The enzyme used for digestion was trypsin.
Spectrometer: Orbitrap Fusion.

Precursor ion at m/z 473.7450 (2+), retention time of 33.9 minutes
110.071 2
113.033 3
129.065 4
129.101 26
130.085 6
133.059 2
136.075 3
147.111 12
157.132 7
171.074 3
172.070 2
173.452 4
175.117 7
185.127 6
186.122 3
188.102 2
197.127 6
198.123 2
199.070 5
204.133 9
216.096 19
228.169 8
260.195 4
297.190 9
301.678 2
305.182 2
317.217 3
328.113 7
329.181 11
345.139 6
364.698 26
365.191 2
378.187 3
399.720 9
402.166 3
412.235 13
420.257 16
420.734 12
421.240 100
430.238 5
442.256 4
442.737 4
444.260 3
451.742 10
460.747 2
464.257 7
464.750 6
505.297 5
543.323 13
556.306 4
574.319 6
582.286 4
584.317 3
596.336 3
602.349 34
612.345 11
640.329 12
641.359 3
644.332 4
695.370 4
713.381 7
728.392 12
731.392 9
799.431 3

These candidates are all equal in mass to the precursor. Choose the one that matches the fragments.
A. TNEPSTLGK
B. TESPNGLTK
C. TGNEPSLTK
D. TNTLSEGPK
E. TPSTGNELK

A, sequence TNEPSTLGK.

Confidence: 99%
Matched peaks: 602.35 -> y6, 129.10 -> y1-H2O, 216.10 -> b2, 147.11 -> y1, 204.13 -> y2, 731.39 -> y7, 713.38 -> y7-H2O, 328.11 -> b3-NH3, 130.09 -> y1-NH3, 345.14 -> b3, 199.07 -> b2-NH3, 505.30 -> y5, 317.22 -> y3, 186.12 -> y2-H2O, 301.68 -> y6^2+, 188.10 -> a2